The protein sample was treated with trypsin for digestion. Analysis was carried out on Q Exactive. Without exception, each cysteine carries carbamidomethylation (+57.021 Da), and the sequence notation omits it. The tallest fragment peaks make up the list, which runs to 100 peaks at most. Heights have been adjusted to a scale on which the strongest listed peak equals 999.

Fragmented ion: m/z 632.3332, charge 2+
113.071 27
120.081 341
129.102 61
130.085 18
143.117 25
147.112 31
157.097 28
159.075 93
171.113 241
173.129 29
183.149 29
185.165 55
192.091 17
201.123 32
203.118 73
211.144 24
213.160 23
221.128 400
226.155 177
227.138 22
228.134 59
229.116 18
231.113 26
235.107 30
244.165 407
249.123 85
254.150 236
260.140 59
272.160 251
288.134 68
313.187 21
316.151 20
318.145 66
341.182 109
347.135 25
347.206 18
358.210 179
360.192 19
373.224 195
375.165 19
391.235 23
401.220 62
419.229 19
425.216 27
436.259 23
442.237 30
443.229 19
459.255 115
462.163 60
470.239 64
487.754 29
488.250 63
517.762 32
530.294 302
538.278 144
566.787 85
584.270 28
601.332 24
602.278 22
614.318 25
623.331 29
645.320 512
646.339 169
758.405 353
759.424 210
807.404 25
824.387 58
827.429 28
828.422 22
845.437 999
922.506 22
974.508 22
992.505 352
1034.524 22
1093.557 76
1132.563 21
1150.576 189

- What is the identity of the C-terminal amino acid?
  It is lysine (K).

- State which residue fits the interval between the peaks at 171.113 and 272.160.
  The interval measures 101.047 and matches threonine (T), residue mass 101.048.

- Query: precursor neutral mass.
  1262.652 Da, which is the difference m/z − 1.00728 multiplied by 2.

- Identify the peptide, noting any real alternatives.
  LGTFSLDATNPK
Certainty: 99%

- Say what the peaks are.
  immonium F at 120.08; y1-H2O at 129.10; y1-NH3 at 130.09; a2 at 143.12; y1 at 147.11; internal-GT at 159.08; b2 at 171.11; internal-SL-CO at 173.13; internal-SL at 201.12; internal-TF-CO at 221.13; y2-H2O at 226.16; y2-NH3 at 227.14; internal-TF-H2O at 231.11; internal-FS at 235.11; y2 at 244.17; internal-TF at 249.12; b3-H2O at 254.15; b3 at 272.16; internal-SLD at 316.15; y3-NH3 at 341.18; y3 at 358.21; a4 at 391.24; b4-H2O at 401.22; b4 at 419.23; y4 at 459.26; y9-H2O 2+ at 487.75; b5-H2O at 488.25; y5 at 530.29; y10-H2O 2+ at 538.28; y11-H2O 2+ at 566.79; b6-H2O at 601.33; precursor-H2O 2+ at 623.33; y6 at 645.32; y7 at 758.41; y8-H2O at 827.43; y8 at 845.44; y9 at 992.51; y10 at 1093.56; y11-H2O at 1132.56; y11 at 1150.58

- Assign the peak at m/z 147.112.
  The signal at m/z 147.112 corresponds to y1, namely the last residue (K), charge 1+.